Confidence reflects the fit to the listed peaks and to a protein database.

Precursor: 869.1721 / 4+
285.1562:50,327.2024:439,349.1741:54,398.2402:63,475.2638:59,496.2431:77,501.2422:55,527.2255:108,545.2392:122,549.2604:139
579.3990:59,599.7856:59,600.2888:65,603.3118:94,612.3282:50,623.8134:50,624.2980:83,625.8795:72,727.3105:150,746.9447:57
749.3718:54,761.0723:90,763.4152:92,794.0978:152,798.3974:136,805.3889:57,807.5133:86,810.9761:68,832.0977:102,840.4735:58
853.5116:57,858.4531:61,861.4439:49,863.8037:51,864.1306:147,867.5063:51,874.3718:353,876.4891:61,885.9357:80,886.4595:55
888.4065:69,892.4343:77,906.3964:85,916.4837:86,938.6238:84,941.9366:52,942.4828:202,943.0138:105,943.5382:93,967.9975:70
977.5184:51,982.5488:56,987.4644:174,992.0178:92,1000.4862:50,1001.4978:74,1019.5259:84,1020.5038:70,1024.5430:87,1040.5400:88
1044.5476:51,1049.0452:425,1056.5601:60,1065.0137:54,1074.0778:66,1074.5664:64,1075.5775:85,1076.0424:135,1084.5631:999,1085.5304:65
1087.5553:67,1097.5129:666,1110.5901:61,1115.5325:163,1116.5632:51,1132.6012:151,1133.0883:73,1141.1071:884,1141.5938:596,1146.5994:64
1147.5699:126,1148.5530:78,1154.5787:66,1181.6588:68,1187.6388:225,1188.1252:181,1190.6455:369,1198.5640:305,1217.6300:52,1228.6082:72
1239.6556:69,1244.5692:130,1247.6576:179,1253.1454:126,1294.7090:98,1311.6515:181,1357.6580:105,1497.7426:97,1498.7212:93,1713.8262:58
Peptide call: TMGPSAPYTLQVVDMVASQWLTPSDWHQTAR
P(correct): 90%
Modified residues: none; Formula: C154H233N41O47S2; Mass error: +1.4 ppm; Intensity explained: 18%; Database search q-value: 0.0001; From protein: BC005685 protein (BC005685, Q99J11); Protein positions: 115-145; Order not shown by the fragments: T1-A6, P7-T9, L10-V13, D14-V16, A17-Q19, P23-D25, Q28-R31
Fragment assignments: 475.2638 is y4, 612.3282 is y5, 798.3974 is y6, 1097.5129 is y9, 549.2604 is y9++, 1198.5640 is y10, 599.7856 is y10++, 1311.6515 is y11, 1497.7426 is y12, 749.3718 is y12++, 892.4343 is y15++, 1065.0137 is y18++, 545.2392 is b6, 906.3964 is b9, 527.2255 is b6-H2O, 888.4065 is b9-H2O, 1228.6082 is b12-H2O, 600.2888 is y10++ iso1

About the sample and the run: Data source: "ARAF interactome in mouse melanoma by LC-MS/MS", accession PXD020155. Species sampled: Mus musculus. Sample conditions: strain: NRAS-mutated mouse melanoma cells; material: cultured melanoma cells; medium: HAM F-12 with 10% fetal bovine serum; extract: anti-ARAF immunoprecipitation, on-bead tryptic digest. Proteins were subjected to digestion with trypsin. Fragmentation: HCD; instrument: Q Exactive HF-X.